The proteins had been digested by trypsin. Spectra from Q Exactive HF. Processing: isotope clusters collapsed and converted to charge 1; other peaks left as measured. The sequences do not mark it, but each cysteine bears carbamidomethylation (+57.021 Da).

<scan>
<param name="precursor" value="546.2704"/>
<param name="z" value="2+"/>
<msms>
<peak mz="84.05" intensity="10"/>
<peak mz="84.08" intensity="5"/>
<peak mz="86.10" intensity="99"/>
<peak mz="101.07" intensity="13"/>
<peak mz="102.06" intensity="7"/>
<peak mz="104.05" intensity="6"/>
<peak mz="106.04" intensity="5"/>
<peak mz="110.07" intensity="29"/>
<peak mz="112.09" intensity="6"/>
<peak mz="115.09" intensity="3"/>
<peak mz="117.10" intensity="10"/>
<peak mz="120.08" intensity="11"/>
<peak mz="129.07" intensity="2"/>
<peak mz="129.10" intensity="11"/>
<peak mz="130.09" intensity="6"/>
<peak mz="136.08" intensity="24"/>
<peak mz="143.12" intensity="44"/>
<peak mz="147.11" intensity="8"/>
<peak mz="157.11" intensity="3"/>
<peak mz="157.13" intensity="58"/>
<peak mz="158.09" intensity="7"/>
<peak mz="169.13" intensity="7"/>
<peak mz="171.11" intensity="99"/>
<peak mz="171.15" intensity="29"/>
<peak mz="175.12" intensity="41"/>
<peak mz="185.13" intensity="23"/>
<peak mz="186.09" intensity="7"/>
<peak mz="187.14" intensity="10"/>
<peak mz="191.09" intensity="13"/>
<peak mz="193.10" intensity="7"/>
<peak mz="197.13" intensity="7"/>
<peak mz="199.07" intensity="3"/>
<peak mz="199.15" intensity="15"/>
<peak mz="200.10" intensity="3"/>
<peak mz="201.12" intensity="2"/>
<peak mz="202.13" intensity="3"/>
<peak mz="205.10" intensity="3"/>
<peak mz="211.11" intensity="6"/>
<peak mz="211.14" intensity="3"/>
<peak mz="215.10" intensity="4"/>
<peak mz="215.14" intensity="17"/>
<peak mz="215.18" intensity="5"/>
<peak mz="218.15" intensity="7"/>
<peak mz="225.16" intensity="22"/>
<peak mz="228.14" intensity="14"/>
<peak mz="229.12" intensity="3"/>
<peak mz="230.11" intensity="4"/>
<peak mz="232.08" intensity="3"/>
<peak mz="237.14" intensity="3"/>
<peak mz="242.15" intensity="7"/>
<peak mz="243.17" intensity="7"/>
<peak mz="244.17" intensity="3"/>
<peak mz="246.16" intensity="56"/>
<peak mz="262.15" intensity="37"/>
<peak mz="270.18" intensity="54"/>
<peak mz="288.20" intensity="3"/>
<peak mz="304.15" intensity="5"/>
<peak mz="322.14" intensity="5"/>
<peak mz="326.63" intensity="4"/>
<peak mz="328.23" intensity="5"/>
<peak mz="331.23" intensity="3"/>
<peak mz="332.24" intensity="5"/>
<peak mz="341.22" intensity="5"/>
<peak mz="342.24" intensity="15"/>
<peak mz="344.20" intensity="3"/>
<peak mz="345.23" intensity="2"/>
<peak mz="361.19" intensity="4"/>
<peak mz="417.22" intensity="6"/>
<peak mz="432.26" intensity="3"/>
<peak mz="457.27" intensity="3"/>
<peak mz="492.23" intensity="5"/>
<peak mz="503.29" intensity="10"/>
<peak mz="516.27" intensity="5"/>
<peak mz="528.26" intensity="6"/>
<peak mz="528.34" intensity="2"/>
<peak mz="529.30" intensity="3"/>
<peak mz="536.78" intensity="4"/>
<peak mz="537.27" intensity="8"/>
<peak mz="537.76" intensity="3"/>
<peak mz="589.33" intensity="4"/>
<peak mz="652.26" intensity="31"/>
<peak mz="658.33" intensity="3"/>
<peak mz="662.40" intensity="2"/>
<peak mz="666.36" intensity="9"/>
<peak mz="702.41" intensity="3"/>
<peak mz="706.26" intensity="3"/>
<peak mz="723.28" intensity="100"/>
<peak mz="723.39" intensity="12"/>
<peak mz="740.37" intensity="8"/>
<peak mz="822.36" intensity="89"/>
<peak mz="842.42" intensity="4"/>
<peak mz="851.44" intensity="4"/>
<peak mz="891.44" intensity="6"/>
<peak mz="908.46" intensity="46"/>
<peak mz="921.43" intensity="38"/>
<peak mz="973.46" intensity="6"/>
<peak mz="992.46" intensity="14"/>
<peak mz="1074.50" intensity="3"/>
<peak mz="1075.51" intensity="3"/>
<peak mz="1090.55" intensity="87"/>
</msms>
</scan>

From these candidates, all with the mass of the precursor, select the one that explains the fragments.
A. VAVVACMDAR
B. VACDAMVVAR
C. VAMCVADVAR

Option A. The b and y ion matches total 11 for A, 6 for B and 6 for C.

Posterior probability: 0.99
Labelled peaks:
* 104.05 = immonium M
* 112.09 = immonium R-NH3
* 143.12 = a2
* 157.11 = y1-H2O
* 158.09 = y1-NH3
* 171.11 = b2
* 171.15 = int. VV-CO
* 175.12 = y1
* 199.15 = int. VV
* 232.08 = int. AC
* 246.16 = y2
* 270.18 = b3
* 326.63 = y5²⁺
* 341.22 = int. AVVA
* 361.19 = y3
* 492.23 = y4
* 537.27 = prec-H2O²⁺
* 537.76 = prec-NH3²⁺
* 652.26 = y5
* 706.26 = y6-NH3
* 822.36 = y7
* 921.43 = y8
* 992.46 = y9